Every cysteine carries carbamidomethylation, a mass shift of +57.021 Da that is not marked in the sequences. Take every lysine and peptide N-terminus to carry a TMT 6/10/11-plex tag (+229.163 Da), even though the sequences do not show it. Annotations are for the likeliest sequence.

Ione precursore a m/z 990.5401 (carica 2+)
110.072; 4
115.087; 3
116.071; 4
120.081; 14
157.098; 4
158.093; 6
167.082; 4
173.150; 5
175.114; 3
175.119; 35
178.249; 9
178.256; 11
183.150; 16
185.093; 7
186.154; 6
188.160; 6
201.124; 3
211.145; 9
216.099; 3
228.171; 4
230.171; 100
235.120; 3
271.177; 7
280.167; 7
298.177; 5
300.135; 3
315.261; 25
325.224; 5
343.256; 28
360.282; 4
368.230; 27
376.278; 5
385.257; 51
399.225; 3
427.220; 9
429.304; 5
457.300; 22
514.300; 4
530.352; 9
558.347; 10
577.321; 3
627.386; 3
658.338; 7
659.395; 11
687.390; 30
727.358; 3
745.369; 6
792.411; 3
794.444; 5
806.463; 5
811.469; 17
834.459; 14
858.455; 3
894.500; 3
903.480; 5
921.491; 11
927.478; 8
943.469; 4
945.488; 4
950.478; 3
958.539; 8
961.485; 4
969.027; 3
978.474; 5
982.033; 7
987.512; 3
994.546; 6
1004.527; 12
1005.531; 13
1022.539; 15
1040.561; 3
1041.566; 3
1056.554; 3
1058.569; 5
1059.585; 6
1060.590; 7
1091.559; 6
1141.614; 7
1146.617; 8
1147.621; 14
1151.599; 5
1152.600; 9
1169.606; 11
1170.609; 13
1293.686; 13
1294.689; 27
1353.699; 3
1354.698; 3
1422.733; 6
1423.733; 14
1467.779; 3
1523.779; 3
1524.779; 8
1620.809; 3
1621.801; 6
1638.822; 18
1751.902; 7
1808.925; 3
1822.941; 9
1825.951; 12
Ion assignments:
- y1+ +R, 175.12
- y3+ +PI, 385.26
- y4+ +E, 514.30
- y5+ +L, 627.39
- y7+ +PS, 811.47
- y8+ +F, 958.54
- y9+ +T, 1059.59
- y10+ +S, 1146.62
- y11+ +F, 1293.69
- y12+ +E, 1422.73
- y13+ +T, 1523.78
- b1+ +L, 343.26
- b2+ +N, 457.30
- b3+ +T, 558.35
- b4+ +E, 687.39
- b5+ +F, 834.46
- b6+ +S, 921.49
- b7+ +T, 1022.54
- b8+ +F, 1169.61
- b10+ +PS, 1353.70
- y1-NH3+, 158.09
- y2-NH3+, 271.18
- y3-NH3+, 368.23
- y7-NH3+, 794.44
- y14-NH3+, 1620.81
- b6-H2O+, 903.48
- b7-H2O+, 1004.53
- b8-H2O+, 1151.60
- a1+, 315.26
- a2+, 429.30
- a3+, 530.35
- a4+, 659.40
- a5+, 806.46
- a7+, 994.55
- a8+, 1141.61
- precursor-NH3++, 982.03
- int. PS-CO, 157.10
- int. PS-H2O, 167.08
- int. PI-CO, 183.15
- int. PS, 185.09
- int. SL, 201.12
- int. PI, 211.15
- int. NT, 216.10
- int. PSL-H2O, 280.17
- int. PSL, 298.18
- int. PSLE, 427.22
- imm F, 120.08
- intact tag, 230.17
- b7-H2O+ 13C, 1005.53
- y9+ 13C, 1060.59
- b8+ 13C, 1170.61
- b10+ 13C, 1354.70
Putative peptide: LNTEFSTFPSLEPIR - 99%
Molecular formula: C88[13C]4H143N20[15N]O27
Precursor error: +4.5 ppm
Protein: Chromosome segregation ATPase-like protein (Dhaf_2035, B8FRF7)
Measured neutral mass: 1979.066 Da

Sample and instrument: Sample source (organism): Desulfitobacterium hafniense DCB-2. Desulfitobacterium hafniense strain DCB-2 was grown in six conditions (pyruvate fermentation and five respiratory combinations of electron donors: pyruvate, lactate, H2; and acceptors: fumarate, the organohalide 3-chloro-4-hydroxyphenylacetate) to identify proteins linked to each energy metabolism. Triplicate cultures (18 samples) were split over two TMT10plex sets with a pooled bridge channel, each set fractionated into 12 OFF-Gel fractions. Recorded for this sample: strain: DCB-2; material: cells; extract: OFF-Gel peptide fraction; fraction: 02. Protease used: trypsin. The instrument was Orbitrap Fusion Lumos, and the fragmentation method was HCD.